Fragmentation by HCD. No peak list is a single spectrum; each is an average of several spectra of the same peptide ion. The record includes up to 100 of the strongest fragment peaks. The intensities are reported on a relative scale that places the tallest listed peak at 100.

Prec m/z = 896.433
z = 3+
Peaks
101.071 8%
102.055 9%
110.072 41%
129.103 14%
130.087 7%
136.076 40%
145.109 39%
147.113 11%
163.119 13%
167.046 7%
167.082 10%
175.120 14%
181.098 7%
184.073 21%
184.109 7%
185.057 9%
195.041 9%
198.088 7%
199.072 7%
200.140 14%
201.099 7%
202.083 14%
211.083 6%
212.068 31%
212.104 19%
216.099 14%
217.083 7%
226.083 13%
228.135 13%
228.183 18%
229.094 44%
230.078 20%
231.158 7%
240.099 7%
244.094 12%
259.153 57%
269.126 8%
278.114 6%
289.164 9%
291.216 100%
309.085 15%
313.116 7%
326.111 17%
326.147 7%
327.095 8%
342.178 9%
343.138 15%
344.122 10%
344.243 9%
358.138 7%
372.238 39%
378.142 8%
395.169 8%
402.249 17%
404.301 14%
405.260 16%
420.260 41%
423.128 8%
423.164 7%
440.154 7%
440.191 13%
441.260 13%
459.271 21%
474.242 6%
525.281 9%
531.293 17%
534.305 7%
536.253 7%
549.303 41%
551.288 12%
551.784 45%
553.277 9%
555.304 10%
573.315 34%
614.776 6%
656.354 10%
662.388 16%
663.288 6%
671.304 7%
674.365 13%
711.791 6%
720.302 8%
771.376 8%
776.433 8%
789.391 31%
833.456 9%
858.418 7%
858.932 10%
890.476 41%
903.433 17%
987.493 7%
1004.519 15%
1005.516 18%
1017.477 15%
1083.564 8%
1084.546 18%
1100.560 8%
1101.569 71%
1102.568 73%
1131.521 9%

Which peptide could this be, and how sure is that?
{"(itraq4)-NISNTDNNNNNNIPNGGNIEEK(itraq4)": 0.99}

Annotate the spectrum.
y1 291.216; y9 13C 1102.568; y9 1101.569; b1 259.153; internal NN 229.094; y2 420.260; y3 549.303; y7 890.476; tag ion 145.109; b2 372.238; b4 573.315; b6 789.391; b3 459.271; internal SN-H2O 184.073; internal DN 230.078; internal PN 212.104; y8 13C 1005.516; y9-NH3 1084.546; y2-H2O 402.249; y3-H2O 531.293; b7 903.433; y4 662.388; y8 1004.519; internal NNN 343.138; b8 1017.477; internal SN 202.083; internal NT 216.099; internal NI-CO 200.140; b3-H2O 441.260; b5 674.365; internal NI 228.135; internal PNGGN 440.191; y9^2 551.288; b4-H2O 555.304; b5-H2O 656.354; internal DNN 344.122; E immonium 102.055; y6 833.456; internal NNI 342.178; internal PNGGNI 553.277; a2 344.243; b9 1131.521; y9-H2O 1083.564; b6-H2O 771.376; internal PNG 269.126; y5 776.433; internal PNGG 326.147; internal TD-H2O 199.072; internal TD 217.083; internal NN-CO 201.099; internal NT-H2O 198.088; y8-NH3 987.493; internal PN-CO 184.109; a1 231.158

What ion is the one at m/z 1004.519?
For m/z 1004.519, the assignment is y8: the last 8 residues (NGGNIEEK), charge 1+.

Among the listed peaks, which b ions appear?
b1, b2, b3, b4, b5, b6, b7, b8 and b9.

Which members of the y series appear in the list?
y1, y2, y3, y4, y5, y6, y7, y8 and y9.